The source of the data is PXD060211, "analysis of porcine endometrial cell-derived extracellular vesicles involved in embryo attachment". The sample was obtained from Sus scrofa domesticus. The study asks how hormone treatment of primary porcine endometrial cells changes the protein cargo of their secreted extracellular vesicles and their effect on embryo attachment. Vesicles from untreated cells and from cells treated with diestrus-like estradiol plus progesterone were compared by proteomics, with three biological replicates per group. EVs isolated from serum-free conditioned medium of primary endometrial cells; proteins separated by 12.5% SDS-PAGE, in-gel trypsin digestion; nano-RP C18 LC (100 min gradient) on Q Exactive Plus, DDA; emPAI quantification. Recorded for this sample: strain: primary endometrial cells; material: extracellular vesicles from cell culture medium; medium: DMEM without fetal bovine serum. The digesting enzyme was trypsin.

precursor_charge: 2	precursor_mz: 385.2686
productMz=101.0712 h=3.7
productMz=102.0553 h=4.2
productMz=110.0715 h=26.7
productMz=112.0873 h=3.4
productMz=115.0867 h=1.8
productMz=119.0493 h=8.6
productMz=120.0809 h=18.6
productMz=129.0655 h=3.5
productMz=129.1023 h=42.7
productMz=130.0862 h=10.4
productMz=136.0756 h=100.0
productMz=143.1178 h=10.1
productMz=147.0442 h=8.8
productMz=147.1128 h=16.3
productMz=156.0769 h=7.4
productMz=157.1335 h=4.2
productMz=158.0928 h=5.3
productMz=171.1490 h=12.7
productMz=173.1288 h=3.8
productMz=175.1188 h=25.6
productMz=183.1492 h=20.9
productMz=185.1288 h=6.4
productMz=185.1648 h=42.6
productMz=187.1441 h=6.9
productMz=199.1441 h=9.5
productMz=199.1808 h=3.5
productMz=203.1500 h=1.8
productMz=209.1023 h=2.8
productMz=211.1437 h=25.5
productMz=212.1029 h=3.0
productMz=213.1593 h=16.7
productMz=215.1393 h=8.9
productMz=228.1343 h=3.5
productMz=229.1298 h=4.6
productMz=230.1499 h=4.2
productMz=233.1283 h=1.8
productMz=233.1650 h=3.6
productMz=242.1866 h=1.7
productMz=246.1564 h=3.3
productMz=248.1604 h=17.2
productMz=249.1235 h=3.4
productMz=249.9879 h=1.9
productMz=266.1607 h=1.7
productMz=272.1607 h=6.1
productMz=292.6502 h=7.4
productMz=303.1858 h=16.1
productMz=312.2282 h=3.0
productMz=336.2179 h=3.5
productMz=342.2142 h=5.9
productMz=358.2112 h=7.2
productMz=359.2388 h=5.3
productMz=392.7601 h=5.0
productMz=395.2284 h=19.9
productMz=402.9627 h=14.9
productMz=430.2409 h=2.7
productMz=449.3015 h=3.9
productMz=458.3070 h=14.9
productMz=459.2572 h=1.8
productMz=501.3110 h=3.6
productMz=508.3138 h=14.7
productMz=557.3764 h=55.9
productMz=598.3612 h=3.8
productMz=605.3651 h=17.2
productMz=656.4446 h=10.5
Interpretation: IVVVLAR (tentative); alternatively LVVVLAR (tentative)
The I/L forms fit the peaks equally well.
Explained peaks for the first candidate: 112.0873 (imm. R-NH3), 158.0928 (y(1)-NH3), 175.1188 (y(1)), 185.1648 (a(2)), 213.1593 (b(2)), 229.1298 (y(2)-NH3), 246.1564 (y(2)), 312.2282 (b(3)), 342.2142 (y(3)-NH3), 359.2388 (y(3)), 458.3070 (y(4)), 557.3764 (y(5)), 656.4446 (y(6))